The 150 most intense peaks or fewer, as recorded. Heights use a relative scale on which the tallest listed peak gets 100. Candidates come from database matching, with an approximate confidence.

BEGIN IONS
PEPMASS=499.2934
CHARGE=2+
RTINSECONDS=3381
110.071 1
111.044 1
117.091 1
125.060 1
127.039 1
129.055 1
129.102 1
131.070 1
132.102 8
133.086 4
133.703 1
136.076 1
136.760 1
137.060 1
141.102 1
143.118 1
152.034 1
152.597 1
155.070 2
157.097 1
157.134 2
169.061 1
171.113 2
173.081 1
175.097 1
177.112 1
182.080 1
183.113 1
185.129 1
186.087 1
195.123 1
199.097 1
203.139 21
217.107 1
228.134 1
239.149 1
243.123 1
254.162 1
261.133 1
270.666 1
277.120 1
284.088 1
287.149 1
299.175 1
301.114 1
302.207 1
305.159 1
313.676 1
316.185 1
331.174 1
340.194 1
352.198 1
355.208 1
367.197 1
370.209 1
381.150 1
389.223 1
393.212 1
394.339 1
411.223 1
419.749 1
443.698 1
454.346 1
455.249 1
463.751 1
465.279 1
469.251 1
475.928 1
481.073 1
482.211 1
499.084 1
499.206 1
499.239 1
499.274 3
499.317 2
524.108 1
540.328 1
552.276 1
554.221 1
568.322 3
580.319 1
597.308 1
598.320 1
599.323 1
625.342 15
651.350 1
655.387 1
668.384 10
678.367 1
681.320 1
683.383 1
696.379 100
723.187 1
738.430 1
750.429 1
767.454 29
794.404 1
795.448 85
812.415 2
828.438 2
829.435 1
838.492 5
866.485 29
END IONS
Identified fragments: 129.102 is internal GV-CO; 132.102 is y_1; 143.118 is internal AV-CO; 157.097 is internal GV; 171.113 is internal AV; 185.129 is y_2-H2O; 203.139 is y_2; 228.134 is internal VGA; 254.162 is b_2; 302.207 is y_3; 355.208 is b_3; 389.223 is b_9-H2O++; 469.251 is b_5; 540.328 is a_6; 568.322 is b_6; 625.342 is b_7; 668.384 is a_8; 678.367 is b_8-H2O; 696.379 is b_8; 767.454 is a_9; 795.448 is b_9; 838.492 is a_10; 866.485 is b_10
Best candidate: RPTGGVGAVAL 0.99
Modified residues: none
Formula: C43H76N14O13
Calculated monoisotopic mass: 996.5716 Da
Error: +0.6 ppm
Intensity explained: 85%
Bonds covered: 8 of 10
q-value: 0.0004
Source protein: Hydroxymethylglutaryl-CoA synthase, cytoplasmic (HMGCS1, Q01581)
Organism: Homo sapiens
Measured neutral mass: 996.572 Da
Residues whose order the peaks leave open: R1-P2

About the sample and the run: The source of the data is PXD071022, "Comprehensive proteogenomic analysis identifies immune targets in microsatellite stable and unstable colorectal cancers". The sample was sourced from Homo sapiens. Sample details: material: primary tumor tissue (colon); clinical group: mucinous adenocarcinoma; extract: HLA class I peptides (W6/32 immunoprecipitation). Enzyme field: none; sample not digested. Instrument used: Orbitrap Ascend.